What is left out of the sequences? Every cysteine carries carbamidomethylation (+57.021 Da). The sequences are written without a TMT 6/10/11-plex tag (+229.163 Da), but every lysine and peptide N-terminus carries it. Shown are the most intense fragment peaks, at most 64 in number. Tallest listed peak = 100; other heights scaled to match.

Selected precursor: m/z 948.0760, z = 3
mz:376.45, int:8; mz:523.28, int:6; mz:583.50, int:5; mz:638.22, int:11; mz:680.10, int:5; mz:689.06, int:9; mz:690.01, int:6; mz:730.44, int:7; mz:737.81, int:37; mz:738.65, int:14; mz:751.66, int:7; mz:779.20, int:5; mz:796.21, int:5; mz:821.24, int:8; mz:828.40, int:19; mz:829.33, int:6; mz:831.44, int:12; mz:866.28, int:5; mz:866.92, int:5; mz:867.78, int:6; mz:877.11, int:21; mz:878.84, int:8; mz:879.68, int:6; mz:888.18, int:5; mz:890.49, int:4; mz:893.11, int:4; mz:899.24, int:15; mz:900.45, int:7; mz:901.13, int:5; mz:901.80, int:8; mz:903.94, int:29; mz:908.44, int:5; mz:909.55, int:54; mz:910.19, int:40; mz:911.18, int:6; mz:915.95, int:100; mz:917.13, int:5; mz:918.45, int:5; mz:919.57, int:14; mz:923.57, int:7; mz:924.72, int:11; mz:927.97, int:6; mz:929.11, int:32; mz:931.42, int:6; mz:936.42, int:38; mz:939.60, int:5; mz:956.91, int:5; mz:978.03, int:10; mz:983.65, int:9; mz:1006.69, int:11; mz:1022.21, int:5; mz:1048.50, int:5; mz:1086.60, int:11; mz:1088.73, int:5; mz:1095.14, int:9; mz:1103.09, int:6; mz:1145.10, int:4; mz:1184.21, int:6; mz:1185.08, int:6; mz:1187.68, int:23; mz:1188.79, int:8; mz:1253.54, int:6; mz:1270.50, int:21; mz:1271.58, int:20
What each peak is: y2 = 523.28, y3 = 638.22, y10-H3PO4^2+ = 689.06, b4 = 730.44, y10^2+ = 737.81, y11^2+ = 828.40, b5 = 831.44, y12^2+ = 878.84, b14^2+ = 924.72, y14-H3PO4^2+ or y13^2+ = 929.11, y14^2+ = 978.03, y15^2+ = 1006.69, b8 = 1086.60, b17^2+ = 1103.09, b9 = 1187.68, b9 isotope = 1188.79, b10-H3PO4 = 1270.50, b10-H3PO4 isotope = 1271.58
Sequences that fit:
1. EENQTGPTTT(ph)PS(ph)DTQDLDM(ox)K 55%
2. EENQTGPTTT(ph)PSDT(ph)QDLDM(ox)K 30%
3. EENQTGPTTTPS(ph)DT(ph)QDLDM(ox)K 15%
Positional isomers that this scan does not fully resolve.
From protein: Paralemmin-1 (Palm, Q9Z0P4); Observed mass: 2841.206 Da

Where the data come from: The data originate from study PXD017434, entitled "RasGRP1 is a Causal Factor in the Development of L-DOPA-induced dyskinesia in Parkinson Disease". The sample was sourced from Mus musculus. The sample: material: striatum; treatment: L-DOPA; extract: phosphopeptide enrichment (Fe-NTA). The digesting enzyme was trypsin. The instrument in this experiment was Orbitrap Fusion; ions were fragmented by CID. MS2 resolution: low (0.5 m/z tolerance).